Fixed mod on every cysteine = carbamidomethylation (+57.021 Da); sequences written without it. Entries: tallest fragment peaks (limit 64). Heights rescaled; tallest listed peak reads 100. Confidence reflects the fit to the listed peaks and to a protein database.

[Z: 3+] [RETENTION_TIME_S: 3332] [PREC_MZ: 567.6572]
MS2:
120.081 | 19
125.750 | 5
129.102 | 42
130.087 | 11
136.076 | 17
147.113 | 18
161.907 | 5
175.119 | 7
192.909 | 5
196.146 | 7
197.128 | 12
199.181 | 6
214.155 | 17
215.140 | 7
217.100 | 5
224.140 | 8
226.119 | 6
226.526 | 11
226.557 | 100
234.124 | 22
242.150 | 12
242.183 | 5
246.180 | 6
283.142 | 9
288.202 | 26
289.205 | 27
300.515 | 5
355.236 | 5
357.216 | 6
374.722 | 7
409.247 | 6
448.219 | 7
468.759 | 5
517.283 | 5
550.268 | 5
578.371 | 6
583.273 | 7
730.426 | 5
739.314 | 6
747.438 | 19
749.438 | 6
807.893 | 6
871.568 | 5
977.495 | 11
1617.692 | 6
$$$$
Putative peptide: QIIQLKDDPQLYVK
Probability correct: 0.99
Modifications: none
Monoisotopic mass: 1699.9509 Da
Mass error: -0.6 ppm
Share of listed intensity explained: 36%
Backbone bonds with an ion: 7 of 13
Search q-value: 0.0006
Observed mass: 1699.950 Da
Fragment annotation: y(1) 147.113 | y(2) 246.180 | y(3) 409.247 | y(6) 747.438 | y(8) 977.495 | b(2) 242.150 | b(3) 355.236 | y(1)-H2O 129.102 | y(1)-NH3 130.087 | b(2)-H2O 224.140 | b(5)-H2O 578.371 | b(8)-H2O 2+ 468.759 | b(9)-H2O 2+ 517.283 | a(2) 214.155 | int(LKD) 357.216 | immonium Y 136.076

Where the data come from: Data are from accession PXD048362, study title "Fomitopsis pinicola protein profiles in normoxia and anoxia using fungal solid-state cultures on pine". The sample was obtained from Fomitopsis pinicola. Enzymatic digestion was performed using trypsin. Which instrument? Orbitrap Exploris 480.